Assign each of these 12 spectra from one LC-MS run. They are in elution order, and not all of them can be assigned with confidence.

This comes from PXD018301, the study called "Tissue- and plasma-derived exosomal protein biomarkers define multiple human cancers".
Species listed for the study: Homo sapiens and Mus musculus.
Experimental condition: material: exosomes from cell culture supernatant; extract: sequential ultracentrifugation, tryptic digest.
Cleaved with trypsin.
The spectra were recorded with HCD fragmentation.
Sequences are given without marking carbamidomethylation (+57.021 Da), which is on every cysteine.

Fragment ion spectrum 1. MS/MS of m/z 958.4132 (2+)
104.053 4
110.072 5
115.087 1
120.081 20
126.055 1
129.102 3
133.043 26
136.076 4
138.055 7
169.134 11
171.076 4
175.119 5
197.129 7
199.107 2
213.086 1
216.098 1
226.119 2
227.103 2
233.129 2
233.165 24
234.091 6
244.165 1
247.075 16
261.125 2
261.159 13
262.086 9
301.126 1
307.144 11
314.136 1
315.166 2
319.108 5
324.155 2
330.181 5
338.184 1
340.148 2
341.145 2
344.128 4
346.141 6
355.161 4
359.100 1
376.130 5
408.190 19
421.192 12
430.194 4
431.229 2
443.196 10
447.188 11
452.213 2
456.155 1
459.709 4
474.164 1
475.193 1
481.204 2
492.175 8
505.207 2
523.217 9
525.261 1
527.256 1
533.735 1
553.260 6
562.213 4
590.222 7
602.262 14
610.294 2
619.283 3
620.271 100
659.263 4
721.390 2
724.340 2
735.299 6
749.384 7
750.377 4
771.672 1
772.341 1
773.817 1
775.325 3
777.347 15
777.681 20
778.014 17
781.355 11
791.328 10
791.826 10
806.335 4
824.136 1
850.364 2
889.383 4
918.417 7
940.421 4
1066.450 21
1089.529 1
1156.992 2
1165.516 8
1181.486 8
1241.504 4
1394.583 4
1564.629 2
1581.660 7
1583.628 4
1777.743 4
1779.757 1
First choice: FLCTGGVDPYADPN(deam)TCK (99%)
Bonds covered: 11 of 16
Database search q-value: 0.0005
Assigned peaks:
| m/z | ion |
|---|---|
| 620.271 | y5 |
| 133.043 | Imm-C(cam) |
| 233.165 | a2 |
| 1066.450 | y9 |
| 120.081 | Imm-F |
| 408.190 | y3 |
| 602.262 | y5-H2O |
| 261.159 | b2 |
| 421.192 | b3 |
| 307.144 | y2 |
| 447.188 | int(DPYA) |
| 262.086 | int(CT) |
| 523.217 | y4 |
| 1181.486 | y10 |
| 735.299 | y6 |
| 234.091 | int(CT-CO) |
| 376.130 | int(CTGG) |
| 319.108 | int(CTG) |
| 1394.583 | y13 |
| 806.335 | y7 |
| 659.263 | int(PYADPN(deam)) |
| 136.076 | Imm-Y |
| 129.102 | y1-H2O |
| 233.129 | int(PY-CO) |
| 505.207 | y4-H2O |
| 850.364 | b8 |
| 261.125 | int(PY) |
| 315.166 | int(TGGV) |
| 216.098 | int(TGG) |
| 474.164 | int(PN(deam)TC) |
| 314.136 | int(PN(deam)T) |
| 213.086 | int(DP) |
| 533.735 | y9++ |

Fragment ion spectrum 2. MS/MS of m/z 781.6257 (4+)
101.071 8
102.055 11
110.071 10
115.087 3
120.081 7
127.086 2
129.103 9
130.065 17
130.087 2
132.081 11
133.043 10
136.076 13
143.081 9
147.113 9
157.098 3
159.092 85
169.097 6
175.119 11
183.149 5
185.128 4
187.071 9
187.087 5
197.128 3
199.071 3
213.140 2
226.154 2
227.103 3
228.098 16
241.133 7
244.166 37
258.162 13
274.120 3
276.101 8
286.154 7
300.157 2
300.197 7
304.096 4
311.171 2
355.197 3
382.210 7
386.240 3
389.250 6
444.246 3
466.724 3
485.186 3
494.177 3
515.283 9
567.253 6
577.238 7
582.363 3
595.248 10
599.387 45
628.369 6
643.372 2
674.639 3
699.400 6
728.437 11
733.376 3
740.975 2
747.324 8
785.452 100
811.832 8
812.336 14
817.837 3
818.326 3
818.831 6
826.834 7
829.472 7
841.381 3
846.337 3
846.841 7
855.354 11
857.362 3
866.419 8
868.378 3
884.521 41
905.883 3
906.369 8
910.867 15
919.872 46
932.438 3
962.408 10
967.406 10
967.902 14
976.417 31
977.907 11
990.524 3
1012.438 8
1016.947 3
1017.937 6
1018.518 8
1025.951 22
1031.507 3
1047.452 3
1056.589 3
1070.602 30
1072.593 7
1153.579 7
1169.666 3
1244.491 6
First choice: ESPSGYLRSGEGDTGCGELVWVGEPLTLR selected as M+2 (90%)
Bonds covered: 9 of 28
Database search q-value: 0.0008
Protein: Myocilin (MYOC, Q99972)
Assigned peaks:
| m/z | ion |
|---|---|
| 785.452 | y7 |
| 159.092 | Imm-W |
| 599.387 | y5 |
| 884.521 | y8 |
| 1070.602 | y9 |
| 136.076 | Imm-Y |
| 258.162 | int(VW-CO) |
| 728.437 | y6 |
| 102.055 | a1 |
| 175.119 | y1 |
| 133.043 | Imm-C(cam) |
| 129.103 | int(VG-CO) |
| 187.071 | int(GE) |
| 747.324 | b15++ |
| 286.154 | int(VW) |
| 300.197 | y5++ |
| 1017.937 | b20-NH3++ |
| 818.831 | b16-NH3++ |
| 389.250 | y3 |
| 1169.666 | y10 |
| 157.098 | int(VG) |
| 227.103 | int(EP) |
| 199.071 | b2-H2O |
| 582.363 | y5-NH3 |
| 300.157 | int(GEL) |

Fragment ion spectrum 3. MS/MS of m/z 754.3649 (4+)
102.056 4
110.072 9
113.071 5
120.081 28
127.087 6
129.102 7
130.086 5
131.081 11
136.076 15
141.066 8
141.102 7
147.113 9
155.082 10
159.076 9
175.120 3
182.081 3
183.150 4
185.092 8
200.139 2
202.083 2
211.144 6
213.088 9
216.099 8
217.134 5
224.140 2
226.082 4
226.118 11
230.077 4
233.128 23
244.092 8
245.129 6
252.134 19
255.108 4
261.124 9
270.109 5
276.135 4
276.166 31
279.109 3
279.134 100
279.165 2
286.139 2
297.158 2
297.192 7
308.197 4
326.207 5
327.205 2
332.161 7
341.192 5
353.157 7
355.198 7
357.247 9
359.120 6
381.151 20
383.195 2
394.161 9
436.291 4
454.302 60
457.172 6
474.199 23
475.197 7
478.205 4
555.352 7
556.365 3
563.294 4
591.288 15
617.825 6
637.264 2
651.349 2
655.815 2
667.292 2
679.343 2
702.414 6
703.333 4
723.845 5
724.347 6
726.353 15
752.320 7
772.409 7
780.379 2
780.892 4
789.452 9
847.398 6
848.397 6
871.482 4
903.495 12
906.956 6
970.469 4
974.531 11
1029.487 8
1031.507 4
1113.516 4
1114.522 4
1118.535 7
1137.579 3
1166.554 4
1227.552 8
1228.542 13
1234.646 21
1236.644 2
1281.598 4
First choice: GTNEDMVFRGNIDNNTPYANSFTPPIK selected as M+2 (50%); alternatively GTNEEMVFRGNVDNNTPYANSFTPPIK selected as M+2 (35%); alternatively something unlisted (15%)
More than one peptide fits the precursor and some of the fragments.
Assigned peaks (top candidate):
| m/z | ion |
|---|---|
| 454.302 | y4 |
| 120.081 | Imm-F |
| 1234.646 | y11 |
| 136.076 | Imm-Y |
| 903.495 | y8 |
| 131.081 | a2 |
| 974.531 | y9 |
| 147.113 | y1 |
| 357.247 | y3 |
| 159.076 | b2 |
| 789.452 | y7 |
| 141.066 | b2-H2O |
| 129.102 | y1-H2O |
| 332.161 | int(PYA) |
| 555.352 | y5 |
| 359.120 | int(NED) |
| 702.414 | y6 |
| 617.825 | y11++ |
| 130.086 | y1-NH3 |
| 308.197 | int(PPI) |
| 255.108 | b3-H2O |
| 102.056 | Imm-E |
| 436.291 | y4-H2O |

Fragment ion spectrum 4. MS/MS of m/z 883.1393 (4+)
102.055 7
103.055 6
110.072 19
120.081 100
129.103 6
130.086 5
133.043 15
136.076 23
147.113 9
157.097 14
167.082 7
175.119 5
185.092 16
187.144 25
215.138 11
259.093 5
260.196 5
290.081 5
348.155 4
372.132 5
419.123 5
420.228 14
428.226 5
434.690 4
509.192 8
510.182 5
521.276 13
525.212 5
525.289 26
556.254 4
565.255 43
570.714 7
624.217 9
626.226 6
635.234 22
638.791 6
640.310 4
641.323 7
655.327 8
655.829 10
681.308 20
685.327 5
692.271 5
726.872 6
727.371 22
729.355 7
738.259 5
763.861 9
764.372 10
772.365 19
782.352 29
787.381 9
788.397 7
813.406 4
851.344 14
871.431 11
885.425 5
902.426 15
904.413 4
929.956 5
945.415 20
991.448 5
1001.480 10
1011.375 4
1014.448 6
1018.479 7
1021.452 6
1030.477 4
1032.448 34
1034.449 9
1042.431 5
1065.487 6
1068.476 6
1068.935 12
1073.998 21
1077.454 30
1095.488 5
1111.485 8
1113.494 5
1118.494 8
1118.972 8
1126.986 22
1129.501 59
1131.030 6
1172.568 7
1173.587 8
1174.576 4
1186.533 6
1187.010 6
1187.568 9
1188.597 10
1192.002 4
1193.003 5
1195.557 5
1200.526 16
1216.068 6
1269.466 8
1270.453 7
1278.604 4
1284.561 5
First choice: NPCHN(deam)GGLCEEISQEVRGDVFPSYTCTCLK selected as M+1 (85%); alternatively N(deam)PCHNGGLCEEISQEVRGDVFPSYTCTCLK selected as M+1 (5%)
Bonds covered: 21 of 29
Protein: Lactadherin (MFGE8, Q08431)
Assigned peaks (top candidate):
| m/z | ion |
|---|---|
| 120.081 | Imm-F |
| 1129.501 | y9 |
| 565.255 | y9++ |
| 1032.448 | y8 |
| 1077.454 | b19++ |
| 782.352 | y6 |
| 136.076 | Imm-Y |
| 1126.986 | b20++ |
| 635.234 | b11++ |
| 1073.998 | y18++ |
| 945.415 | y7 |
| 681.308 | y5 |
| 110.072 | Imm-H |
| 1200.526 | b21++ |
| 185.092 | int(PS) |
| 133.043 | Imm-C(cam) |
| 157.097 | int(PS-CO) |
| 851.344 | b8 |
| 420.228 | y3 |
| 521.276 | y4 |
| 1068.935 | b19-NH3++ |
| 147.113 | y1 |
| 624.217 | b5 |
| 509.192 | b4 |
| 1111.485 | y9-H2O |
| 1269.466 | b11 |
| 167.082 | int(PS-H2O) |
| 102.055 | Imm-E |
| 570.714 | b10++ |
| 1014.448 | y8-H2O |
| 638.791 | y10++ |
| 1186.533 | y20-NH3++ |
| 1065.487 | y18-NH3++ |
| 129.103 | y1-H2O |
| 626.226 | b11-H2O++ |
| 428.226 | int(VRGD) |
| 290.081 | int(CE) |
| 419.123 | int(CEE) |
| 738.259 | b7 |
| 372.132 | b3 |
| 260.196 | y2 |
| 259.093 | int(EE) |
| 130.086 | y1-NH3 |
| 1011.375 | b9 |
| 1192.002 | b21-NH3++ |
| 1030.477 | y17++ |
| 556.254 | y9-H2O++ |
| 348.155 | int(PSY) |

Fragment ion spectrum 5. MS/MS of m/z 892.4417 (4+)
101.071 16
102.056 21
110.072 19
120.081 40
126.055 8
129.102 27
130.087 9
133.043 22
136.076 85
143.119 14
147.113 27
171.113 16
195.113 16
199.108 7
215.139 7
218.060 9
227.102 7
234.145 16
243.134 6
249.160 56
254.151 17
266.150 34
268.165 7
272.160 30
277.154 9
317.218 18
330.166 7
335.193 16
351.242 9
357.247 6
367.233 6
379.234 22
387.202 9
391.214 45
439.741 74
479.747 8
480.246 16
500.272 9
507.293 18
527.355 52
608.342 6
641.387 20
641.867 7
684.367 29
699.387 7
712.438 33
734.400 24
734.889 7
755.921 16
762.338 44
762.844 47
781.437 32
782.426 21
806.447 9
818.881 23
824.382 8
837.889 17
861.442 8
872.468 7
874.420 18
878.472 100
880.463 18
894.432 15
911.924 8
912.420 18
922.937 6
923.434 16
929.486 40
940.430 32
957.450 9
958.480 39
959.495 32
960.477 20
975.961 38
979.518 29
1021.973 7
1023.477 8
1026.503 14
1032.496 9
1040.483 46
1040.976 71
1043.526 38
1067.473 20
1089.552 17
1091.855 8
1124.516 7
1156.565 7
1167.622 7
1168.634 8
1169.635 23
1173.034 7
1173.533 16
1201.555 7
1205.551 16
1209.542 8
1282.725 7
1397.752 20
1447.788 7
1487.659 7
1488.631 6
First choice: LYPTSCHTACTLRFELLGCELNGCANPLGLK selected as M+1 (90%)
Bonds covered: 11 of 30
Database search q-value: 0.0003
Protein: Lactadherin (MFGE8, Q08431)
Assigned peaks:
| m/z | ion |
|---|---|
| 136.076 | Imm-Y |
| 249.160 | a2 |
| 527.355 | y5 |
| 120.081 | Imm-F |
| 929.486 | y9 |
| 975.961 | b16++ |
| 1043.526 | y10 |
| 712.438 | y7 |
| 147.113 | y1 |
| 129.102 | y1-H2O |
| 133.043 | Imm-C(cam) |
| 102.056 | Imm-E |
| 110.072 | Imm-H |
| 317.218 | y3 |
| 1205.551 | b20++ |
| 1026.503 | y10-NH3 |
| 277.154 | b2 |
| 130.087 | y1-NH3 |
| 1032.496 | b17++ |
| 872.468 | y8 |
| 268.165 | int(PLG) |

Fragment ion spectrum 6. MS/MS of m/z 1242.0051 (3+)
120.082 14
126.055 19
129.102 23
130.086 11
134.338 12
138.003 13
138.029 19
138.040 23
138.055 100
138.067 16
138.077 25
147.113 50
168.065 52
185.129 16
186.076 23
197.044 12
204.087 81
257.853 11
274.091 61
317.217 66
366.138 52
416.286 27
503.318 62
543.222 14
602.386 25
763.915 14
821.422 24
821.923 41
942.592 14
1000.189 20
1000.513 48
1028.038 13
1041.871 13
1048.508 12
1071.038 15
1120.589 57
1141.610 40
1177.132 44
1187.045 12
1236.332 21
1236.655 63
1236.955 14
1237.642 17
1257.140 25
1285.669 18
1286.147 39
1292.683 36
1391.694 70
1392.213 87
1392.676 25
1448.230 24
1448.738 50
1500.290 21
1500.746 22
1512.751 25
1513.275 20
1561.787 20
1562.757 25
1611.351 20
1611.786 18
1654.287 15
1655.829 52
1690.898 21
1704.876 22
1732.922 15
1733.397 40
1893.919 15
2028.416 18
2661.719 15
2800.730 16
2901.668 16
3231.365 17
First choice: IALVITDGRSDTQ(deam)RDTTPLNVLCSPGIQVVSVGIK (50%); alternatively IALVITDGRSDTQRDTTPLN(deam)VLCSPGIQVVSVGIK (25%); alternatively something unlisted (25%)
The fragments leave the site open.
Assigned peaks (top candidate):
| m/z | ion |
|---|---|
| 1391.694 | b26++ |
| 317.217 | y3 |
| 503.318 | y5 |
| 1655.829 | y31-NH3++ |
| 147.113 | y1 |
| 1448.738 | b27++ isotope |
| 1177.132 | y22++ |
| 821.923 | b15++ |
| 1141.610 | b11 |
| 416.286 | y4 |
| 602.386 | y6 |
| 1448.230 | b27++ |
| 129.102 | y1-H2O |
| 1704.876 | y32-H2O++ |
| 1236.332 | parent-NH3+++ |
| 1561.787 | b29++ |
| 1611.351 | b30++ |
| 185.129 | b2 |
| 1732.922 | b33++ |
| 942.592 | y9 |
| 1028.038 | b19++ |
| 130.086 | y1-NH3 |

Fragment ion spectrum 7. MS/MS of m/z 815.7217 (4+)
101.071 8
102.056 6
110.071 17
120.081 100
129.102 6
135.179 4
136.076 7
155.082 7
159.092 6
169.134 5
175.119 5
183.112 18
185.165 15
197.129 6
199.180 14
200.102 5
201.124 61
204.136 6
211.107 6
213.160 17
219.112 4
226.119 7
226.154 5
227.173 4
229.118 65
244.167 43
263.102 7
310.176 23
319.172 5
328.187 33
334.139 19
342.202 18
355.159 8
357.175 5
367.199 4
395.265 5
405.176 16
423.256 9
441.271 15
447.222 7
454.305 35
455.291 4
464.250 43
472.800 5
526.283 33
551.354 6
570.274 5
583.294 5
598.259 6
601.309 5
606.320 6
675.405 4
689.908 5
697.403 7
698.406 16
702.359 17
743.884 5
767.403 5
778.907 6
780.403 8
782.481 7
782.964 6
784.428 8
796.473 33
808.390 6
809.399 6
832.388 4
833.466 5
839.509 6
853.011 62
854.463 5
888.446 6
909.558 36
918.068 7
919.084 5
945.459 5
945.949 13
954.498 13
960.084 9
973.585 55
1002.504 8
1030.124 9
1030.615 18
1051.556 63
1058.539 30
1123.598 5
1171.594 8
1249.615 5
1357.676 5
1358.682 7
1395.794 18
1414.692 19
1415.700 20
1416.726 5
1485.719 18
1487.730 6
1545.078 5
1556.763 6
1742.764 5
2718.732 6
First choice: LRLLYTLAVNSHPILLQIFPGAEGWPLPK selected as M+3 (90%)
Bonds covered: 11 of 28
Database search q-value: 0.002
Protein: Divergent protein kinase domain 2B (DIPK2B, Q9H7Y0)
Assigned peaks:
| m/z | ion |
|---|---|
| 120.081 | Imm-F |
| 1051.556 | y10 |
| 853.011 | b15++ |
| 973.585 | b17++ |
| 244.167 | y2 |
| 909.558 | b16++ |
| 454.305 | y4 |
| 526.283 | y10++ |
| 796.473 | b14++ |
| 110.071 | Imm-H |
| 698.406 | y6 isotope |
| 954.498 | y9 |
| 1030.124 | b18++ |
| 355.159 | int(PGAE) |
| 101.071 | Imm-Q |
| 226.119 | int(PGA) |
| 697.403 | y6 |
| 136.076 | Imm-Y |
| 159.092 | Imm-W |
| 129.102 | y1-H2O |
| 598.259 | int(PGAEGW) |
| 102.056 | Imm-E |
| 833.466 | y15++ |
| 226.154 | y2-H2O |
| 472.800 | b8++ |

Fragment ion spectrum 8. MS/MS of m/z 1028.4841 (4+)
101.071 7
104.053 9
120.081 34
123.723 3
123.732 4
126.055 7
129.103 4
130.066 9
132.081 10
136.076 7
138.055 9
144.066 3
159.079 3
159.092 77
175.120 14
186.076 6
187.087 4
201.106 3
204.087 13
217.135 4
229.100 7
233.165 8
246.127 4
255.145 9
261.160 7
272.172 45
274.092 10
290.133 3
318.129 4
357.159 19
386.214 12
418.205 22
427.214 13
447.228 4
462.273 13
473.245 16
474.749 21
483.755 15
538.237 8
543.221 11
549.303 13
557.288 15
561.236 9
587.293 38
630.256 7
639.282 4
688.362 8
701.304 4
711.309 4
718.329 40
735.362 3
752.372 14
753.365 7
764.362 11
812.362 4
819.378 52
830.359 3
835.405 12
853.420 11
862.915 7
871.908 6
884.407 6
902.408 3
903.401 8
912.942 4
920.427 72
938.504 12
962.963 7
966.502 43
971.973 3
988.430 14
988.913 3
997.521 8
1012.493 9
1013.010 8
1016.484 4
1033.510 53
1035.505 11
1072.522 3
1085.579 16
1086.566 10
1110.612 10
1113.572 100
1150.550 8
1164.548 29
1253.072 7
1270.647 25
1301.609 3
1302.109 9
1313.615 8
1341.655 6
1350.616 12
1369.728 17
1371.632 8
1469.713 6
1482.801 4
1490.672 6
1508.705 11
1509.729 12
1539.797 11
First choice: RHEDTLTLFPMRGESVTVTMDN(deam)VGTWMLTTMNSNPK (25%); alternatively RHEDTLTLFPMRGESVTVTMDNVGTWMLTTMN(deam)SNPK (15%); alternatively RHEDTLTLFPMRGESVTVTMDNVGTWMLTTMNSN(deam)PK (10%); alternatively RHEDTLTLFPMRGESVTVTMDNVGTWMLTTMNSNPK selected as M+1 (5%); alternatively something unlisted (45%)
Either deamidation, or the instrument picked a heavier isotope.
Assigned peaks (top candidate):
| m/z | ion |
|---|---|
| 1113.572 | b9 |
| 159.092 | Imm-W |
| 966.502 | b8 |
| 120.081 | Imm-F |
| 418.205 | b7-H2O++ |
| 474.749 | b8-H2O++ |
| 1085.579 | a9 |
| 557.288 | b9++ |
| 483.755 | b8++ |
| 752.372 | b6 |
| 427.214 | b7++ |
| 835.405 | b7-H2O |
| 938.504 | a8 |
| 853.420 | b7 |
| 104.053 | Imm-M |
| 538.237 | b4 |
| 1490.672 | y27-H2O++ |
| 1341.655 | b11 |
| 129.103 | y1-H2O |
| 447.228 | int(MLTT) |
| 639.282 | b5 |

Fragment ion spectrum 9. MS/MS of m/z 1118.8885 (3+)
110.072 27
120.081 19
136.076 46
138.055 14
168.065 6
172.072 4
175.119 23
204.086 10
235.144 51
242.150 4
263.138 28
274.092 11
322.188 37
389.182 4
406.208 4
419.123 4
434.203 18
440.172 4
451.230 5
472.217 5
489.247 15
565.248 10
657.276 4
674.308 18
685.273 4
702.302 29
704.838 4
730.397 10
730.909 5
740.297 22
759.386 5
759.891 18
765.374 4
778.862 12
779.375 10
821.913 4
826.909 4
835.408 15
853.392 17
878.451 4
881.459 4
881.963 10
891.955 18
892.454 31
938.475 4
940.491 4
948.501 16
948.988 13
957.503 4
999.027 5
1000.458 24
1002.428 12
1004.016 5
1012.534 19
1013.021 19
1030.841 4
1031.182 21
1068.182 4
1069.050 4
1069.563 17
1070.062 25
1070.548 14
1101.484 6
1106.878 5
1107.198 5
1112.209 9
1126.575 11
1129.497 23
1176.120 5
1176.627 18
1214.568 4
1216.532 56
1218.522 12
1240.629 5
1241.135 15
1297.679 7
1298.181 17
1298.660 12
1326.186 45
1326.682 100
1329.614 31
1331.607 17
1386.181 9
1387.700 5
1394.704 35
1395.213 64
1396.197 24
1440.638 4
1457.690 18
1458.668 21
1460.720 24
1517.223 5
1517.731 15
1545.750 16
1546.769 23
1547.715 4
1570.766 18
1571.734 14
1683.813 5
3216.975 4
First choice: YVGNMHGNEVLGRELLLQLSEFLCEEFR selected as M+2 (95%)
Bonds covered: 23 of 27
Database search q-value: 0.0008
Protein: Carboxypeptidase N catalytic chain (Cpn1, Q9JJN5)
Assigned peaks:
| m/z | ion |
|---|---|
| 1326.682 | y22++ isotope |
| 1395.213 | y23++ isotope |
| 1216.532 | y9 |
| 235.144 | a2 |
| 136.076 | Imm-Y |
| 1326.186 | y22++ |
| 322.188 | y2 |
| 1394.704 | y23++ |
| 892.454 | b16++ isotope |
| 1329.614 | y10 |
| 702.302 | b6 |
| 263.138 | b2 |
| 110.072 | Imm-H |
| 1070.062 | y17++ |
| 1000.458 | y7 |
| 1129.497 | y8 |
| 175.119 | y1 |
| 740.297 | y5 |
| 1031.182 | y26+++ isotope |
| 120.081 | Imm-F |
| 1012.534 | b18++ |
| 674.308 | a6 |
| 1457.690 | y11 |
| 1176.627 | y19++ isotope |
| 434.203 | b4 |
| 891.955 | b16++ |
| 1570.766 | y12 |
| 1298.181 | b23-H2O++ |
| 853.392 | y6 |
| 948.501 | b17++ |
| 1545.750 | y26++ |
| 1517.731 | y25++ isotope |
| 835.408 | b15++ |
| 1241.135 | y20++ isotope |
| 1298.660 | b23-NH3++ |
| 778.862 | b14++ |
| 1002.428 | b9 |
| 1126.575 | y18++ |
| 565.248 | b5 |
| 1386.181 | y23-NH3++ |
| 1112.209 | parent-H2O+++ |
| 1297.679 | y21++ |
| 1101.484 | b10 |
| 1683.813 | y13 |
| 451.230 | y3 |
| 1240.629 | y20++ |
| 1176.120 | y19++ |
| 1517.223 | y25++ |
| 1004.016 | b18-NH3++ |
| 1030.841 | y26+++ |
| 419.123 | int(CEE) |
| 685.273 | b6-NH3 |
| 1440.638 | y11-NH3 |
| 1214.568 | b11 |
| 1069.050 | b19++ |
| 826.909 | b15-NH3++ |
| 406.208 | a4 |
| 242.150 | int(LQ) |
| 172.072 | int(GN) |
| 440.172 | int(GNMH) |

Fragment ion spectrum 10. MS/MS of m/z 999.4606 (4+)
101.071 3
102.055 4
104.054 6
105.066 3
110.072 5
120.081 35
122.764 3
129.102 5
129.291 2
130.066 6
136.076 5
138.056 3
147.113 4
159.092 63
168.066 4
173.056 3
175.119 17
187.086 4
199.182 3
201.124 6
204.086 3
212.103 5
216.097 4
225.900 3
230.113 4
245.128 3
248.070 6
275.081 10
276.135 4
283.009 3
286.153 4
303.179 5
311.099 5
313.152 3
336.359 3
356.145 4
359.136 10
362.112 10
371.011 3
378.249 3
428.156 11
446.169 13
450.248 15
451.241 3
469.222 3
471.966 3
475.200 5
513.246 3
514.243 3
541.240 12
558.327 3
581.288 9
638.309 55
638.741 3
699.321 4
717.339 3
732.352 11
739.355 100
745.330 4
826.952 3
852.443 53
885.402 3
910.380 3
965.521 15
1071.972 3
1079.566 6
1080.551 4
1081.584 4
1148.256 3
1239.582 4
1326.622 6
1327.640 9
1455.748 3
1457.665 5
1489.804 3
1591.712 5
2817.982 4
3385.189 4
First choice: DGWSLWYSEYRFPEELTQTFMSCNLITGMFQR selected as M+2 (95%)
Bonds covered: 16 of 31
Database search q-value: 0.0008
Protein: Elongation factor 1-gamma (EEF1G, P26641)
Assigned peaks:
| m/z | ion |
|---|---|
| 739.355 | y6 |
| 159.092 | Imm-W |
| 638.309 | y5 |
| 852.443 | y7 |
| 120.081 | Imm-F |
| 175.119 | y1 |
| 450.248 | y3 |
| 965.521 | y8 |
| 446.169 | b4 |
| 541.240 | b5-H2O |
| 428.156 | b4-H2O |
| 362.112 | int(SCN) |
| 359.136 | b3 |
| 275.081 | int(CN) |
| 581.288 | y4 |
| 104.054 | Imm-M |
| 1079.566 | y9 |
| 201.124 | int(SL) |
| 1326.622 | y11 |
| 248.070 | int(SC) |
| 303.179 | y2 |
| 212.103 | int(TQ-H2O) |
| 475.200 | int(SCNL) |
| 136.076 | Imm-Y |
| 1457.665 | y12 |
| 356.145 | int(PEE) |
| 230.113 | int(TQ) |
| 286.153 | y2-NH3 |
| 276.135 | int(FQ) |
| 745.330 | b6 |
| 1239.582 | y10 |
| 102.055 | Imm-E |
| 173.056 | b2 |
| 1071.972 | b17-NH3++ |
| 717.339 | a6 |
| 101.071 | Imm-Q |
| 245.128 | int(FP) |

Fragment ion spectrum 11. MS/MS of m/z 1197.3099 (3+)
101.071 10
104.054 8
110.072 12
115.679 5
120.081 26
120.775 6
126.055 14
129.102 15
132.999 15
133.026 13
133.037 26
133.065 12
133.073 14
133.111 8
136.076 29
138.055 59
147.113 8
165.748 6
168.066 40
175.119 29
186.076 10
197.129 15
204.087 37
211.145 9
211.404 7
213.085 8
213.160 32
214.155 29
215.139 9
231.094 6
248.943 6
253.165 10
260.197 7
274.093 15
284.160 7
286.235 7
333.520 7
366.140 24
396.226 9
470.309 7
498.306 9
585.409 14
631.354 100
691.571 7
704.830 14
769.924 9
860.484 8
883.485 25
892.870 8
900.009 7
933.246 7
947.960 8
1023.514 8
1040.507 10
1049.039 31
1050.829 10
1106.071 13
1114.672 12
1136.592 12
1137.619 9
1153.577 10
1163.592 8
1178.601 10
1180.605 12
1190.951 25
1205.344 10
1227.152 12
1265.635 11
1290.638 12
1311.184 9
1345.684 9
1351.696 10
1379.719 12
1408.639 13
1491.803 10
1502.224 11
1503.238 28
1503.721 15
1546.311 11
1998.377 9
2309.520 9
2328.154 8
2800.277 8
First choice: IRVEHIIREDYLVEAMEILELYCDLLLAR selected as M+2 (90%)
Bonds covered: 9 of 28
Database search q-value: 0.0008
Assigned peaks:
| m/z | ion |
|---|---|
| 631.354 | b10++ |
| 1049.039 | b17++ |
| 136.076 | Imm-Y |
| 175.119 | y1 |
| 1190.951 | parent-NH3+++ |
| 883.485 | b14++ |
| 585.409 | y5 |
| 110.072 | Imm-H |
| 1136.592 | y9 |
| 1502.224 | b24++ |
| 1265.635 | y10 |
| 253.165 | b2-NH3 |
| 1491.803 | y12 |
| 498.306 | b4 |
| 1023.514 | y8 |
| 104.054 | Imm-M |
| 470.309 | a4 |

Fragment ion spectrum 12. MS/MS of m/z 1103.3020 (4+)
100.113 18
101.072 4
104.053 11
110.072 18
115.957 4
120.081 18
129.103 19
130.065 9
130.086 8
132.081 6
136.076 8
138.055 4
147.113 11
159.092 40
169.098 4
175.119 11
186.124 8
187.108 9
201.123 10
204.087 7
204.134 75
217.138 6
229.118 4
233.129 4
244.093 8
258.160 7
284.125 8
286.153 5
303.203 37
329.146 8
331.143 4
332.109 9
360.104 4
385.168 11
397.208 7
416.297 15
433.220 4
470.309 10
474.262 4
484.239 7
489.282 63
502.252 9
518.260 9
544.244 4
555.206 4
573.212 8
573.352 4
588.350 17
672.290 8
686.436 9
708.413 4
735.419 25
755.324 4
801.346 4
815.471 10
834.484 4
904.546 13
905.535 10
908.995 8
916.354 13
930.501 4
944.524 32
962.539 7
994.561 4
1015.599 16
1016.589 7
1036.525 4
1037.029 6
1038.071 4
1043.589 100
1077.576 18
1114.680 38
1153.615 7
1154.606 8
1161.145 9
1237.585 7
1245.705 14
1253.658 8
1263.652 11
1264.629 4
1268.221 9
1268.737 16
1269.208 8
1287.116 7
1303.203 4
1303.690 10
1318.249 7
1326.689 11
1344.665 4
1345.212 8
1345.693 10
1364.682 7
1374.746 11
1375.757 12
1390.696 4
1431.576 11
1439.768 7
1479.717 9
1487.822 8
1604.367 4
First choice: IGRFVIEEVPGELM(ox)QEDLATDDVMLLDTWDQVFVWVGK selected as M+1 (95%)
Bonds covered: 22 of 37
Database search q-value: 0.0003
Assigned peaks:
| m/z | ion |
|---|---|
| 1043.589 | b9 |
| 204.134 | y2 |
| 489.282 | y4 |
| 159.092 | Imm-W |
| 303.203 | y3 |
| 944.524 | b8 |
| 735.419 | y6 |
| 129.103 | y1-H2O |
| 120.081 | Imm-F |
| 1077.576 | y9 |
| 588.350 | y5 |
| 1015.599 | a9 |
| 104.053 | Imm-M |
| 147.113 | y1 |
| 1263.652 | y10 |
| 1326.689 | b12 |
| 815.471 | b7 |
| 201.123 | int(EV-CO) |
| 686.436 | b6 |
| 332.109 | int(TDD) |
| 187.108 | y2-NH3 |
| 1479.717 | y12 |
| 244.093 | int(DQ) |
| 130.086 | y1-NH3 |
| 284.125 | int(PGE) |
| 186.124 | y2-H2O |
| 1287.116 | b23++ |
| 1237.585 | b22++ |
| 962.539 | y8 |
| 397.208 | int(PGEL) |
| 1364.682 | y11 |
| 258.160 | int(VW-CO) |
| 1439.768 | b13 |
| 1037.029 | b18++ isotope |
| 286.153 | int(VW) |
| 1036.525 | b18++ |
| 544.244 | int(PGELM(ox)) |
| 834.484 | y7 |
| 101.072 | Imm-Q |
| 573.352 | b5 |
| 229.118 | int(EV) |
| 433.220 | int(FVW) |